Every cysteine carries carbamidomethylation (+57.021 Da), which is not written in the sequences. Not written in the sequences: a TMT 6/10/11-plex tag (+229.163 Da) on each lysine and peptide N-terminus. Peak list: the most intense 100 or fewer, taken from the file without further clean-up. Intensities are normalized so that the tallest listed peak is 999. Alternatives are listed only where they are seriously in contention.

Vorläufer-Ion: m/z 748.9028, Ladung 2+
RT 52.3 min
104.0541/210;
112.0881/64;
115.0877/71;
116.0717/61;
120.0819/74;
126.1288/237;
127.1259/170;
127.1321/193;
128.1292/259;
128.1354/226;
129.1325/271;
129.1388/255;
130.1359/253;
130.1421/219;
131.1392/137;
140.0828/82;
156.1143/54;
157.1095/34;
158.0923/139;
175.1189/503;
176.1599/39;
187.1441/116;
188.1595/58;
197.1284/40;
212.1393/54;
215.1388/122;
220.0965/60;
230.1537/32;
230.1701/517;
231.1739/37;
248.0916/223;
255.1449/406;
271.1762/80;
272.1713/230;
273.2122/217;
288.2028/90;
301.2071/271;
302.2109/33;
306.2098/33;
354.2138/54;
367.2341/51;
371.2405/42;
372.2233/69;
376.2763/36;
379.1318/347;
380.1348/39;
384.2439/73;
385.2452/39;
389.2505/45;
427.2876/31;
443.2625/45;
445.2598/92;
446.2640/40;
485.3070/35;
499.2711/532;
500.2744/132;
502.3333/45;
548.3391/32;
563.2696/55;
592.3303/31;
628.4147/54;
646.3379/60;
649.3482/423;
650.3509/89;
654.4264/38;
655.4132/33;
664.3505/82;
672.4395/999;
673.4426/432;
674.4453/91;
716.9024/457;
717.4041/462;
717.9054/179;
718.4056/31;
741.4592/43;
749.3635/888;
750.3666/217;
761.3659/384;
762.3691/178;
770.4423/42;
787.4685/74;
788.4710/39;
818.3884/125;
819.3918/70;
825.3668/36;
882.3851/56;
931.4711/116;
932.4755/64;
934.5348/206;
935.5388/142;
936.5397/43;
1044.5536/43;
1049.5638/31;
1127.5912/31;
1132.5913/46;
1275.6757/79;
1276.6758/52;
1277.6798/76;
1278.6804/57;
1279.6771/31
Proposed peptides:
1) AM(+15.99)DFN(+0.98)GILTIR | 99%
Mods: oxidation on M2 and deamidation on N5
Chemical formula: C63[13C]4H110N15[15N]O20S
Monoisotopic mass: 1495.7908 Da
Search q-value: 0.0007
Residues the ladder does not order: none
Explained peaks:
ion	m/z
immonium M	104.0541
immonium R-NH3	112.0881
immonium F	120.0819
reporter ion	126.1288
reporter ion	127.1259
reporter ion	127.1321
reporter ion	128.1292
reporter ion	128.1354
reporter ion	129.1325
reporter ion	129.1388
reporter ion	130.1359
reporter ion	130.1421
reporter ion	131.1392
y1-H2O	157.1095
y1-NH3	158.0923
y1	175.1189
cleaved tag	230.1701
cleaved tag iso1	231.1739
y2-NH3	271.1762
a1	273.2122
y2	288.2028
b1	301.2071
b1 iso1	302.2109
y3-H2O	371.2405
y3-NH3	372.2233
b2-CH4SO	384.2439
internal GILT	385.2452
y3	389.2505
y4-NH3	485.3070
b3-CH4SO	499.2711
b3-CH4SO iso1	500.2744
y4	502.3333
b3	563.2696
b4-CH4SO	646.3379
y6-H2O	654.4264
y6-NH3	655.4132
y6	672.4395
y6 iso1	673.4426
y6 iso2	674.4453
precursor-CH4SO++	716.9024
precursor-CH4SO++ iso1	717.4041
precursor-CH4SO++ iso2	717.9054
precursor-CH4SO++ iso3	718.4056
b5-CH4SO	761.3659
b5-CH4SO iso1	762.3691
y7-NH3	770.4423
y7	787.4685
y7 iso1	788.4710
b6-CH4SO	818.3884
b6-CH4SO iso1	819.3918
b5	825.3668
b6	882.3851
b7-CH4SO	931.4711
b7-CH4SO iso1	932.4755
y8	934.5348
y8 iso1	935.5388
y8 iso2	936.5397
b8-CH4SO	1044.5536
y9	1049.5638
y10-CH4SO	1132.5913

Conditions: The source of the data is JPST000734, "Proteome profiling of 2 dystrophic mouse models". Origin (species): Mus musculus. Recorded for this sample: strain: C57BL/6 background; material: tibialis anterior muscle; health: mixed: healthy and Duchenne muscular dystrophy models; time: 16 weeks of age; multiplexed genotypes: wild type, mdx, mdx52 (3 mice each); fraction: IEF fraction 11. The peptides come from proteins digested with trypsin. Spectra from Q Exactive, fragmentation method HCD.